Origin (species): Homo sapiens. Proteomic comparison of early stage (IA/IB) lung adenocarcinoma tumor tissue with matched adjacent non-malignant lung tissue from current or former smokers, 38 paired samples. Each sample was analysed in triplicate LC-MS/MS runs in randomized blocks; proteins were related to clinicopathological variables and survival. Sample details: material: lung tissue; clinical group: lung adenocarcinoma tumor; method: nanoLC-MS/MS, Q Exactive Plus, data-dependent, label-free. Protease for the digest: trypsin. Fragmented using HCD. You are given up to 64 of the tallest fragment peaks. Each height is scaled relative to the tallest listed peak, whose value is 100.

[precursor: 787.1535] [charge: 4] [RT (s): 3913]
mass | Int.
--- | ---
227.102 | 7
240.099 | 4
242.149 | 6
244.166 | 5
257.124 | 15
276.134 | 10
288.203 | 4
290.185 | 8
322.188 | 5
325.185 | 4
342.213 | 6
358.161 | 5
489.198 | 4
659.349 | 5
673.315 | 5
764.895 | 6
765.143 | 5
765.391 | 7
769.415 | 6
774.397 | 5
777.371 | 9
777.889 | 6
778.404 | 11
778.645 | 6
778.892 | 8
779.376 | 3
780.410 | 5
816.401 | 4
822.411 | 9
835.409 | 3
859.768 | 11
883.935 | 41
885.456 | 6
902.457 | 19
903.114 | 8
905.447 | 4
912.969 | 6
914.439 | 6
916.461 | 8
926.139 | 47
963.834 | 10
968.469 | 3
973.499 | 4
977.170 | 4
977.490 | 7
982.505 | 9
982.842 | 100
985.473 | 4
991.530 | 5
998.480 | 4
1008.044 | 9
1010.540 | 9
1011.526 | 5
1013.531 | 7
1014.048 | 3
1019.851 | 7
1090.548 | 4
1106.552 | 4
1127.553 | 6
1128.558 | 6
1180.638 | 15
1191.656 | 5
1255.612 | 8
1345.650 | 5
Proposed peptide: AQGIAQGAIRGAVADTRDTEQTLYQVQER
ID confidence: 0.90
PTMs: none
Formula: C131H217N43O47
Precursor error: -2.0 ppm
Protein match: Laminin subunit beta-2 (LAMB2, P55268)
Protein positions: 1617-1645
Observed mass: 3144.585 Da
Labelled peaks:
659.349: y5
822.411: y6
883.935: y14^2
1090.548: y19^2
859.768: y23^3
902.457: y24^3
926.139: y25^3
963.834: y26^3
982.842: y27^3
257.124: b3
968.469: y16-NH3^2
240.099: b3-NH3
982.505: b20-H2O^2
242.149: internal GIA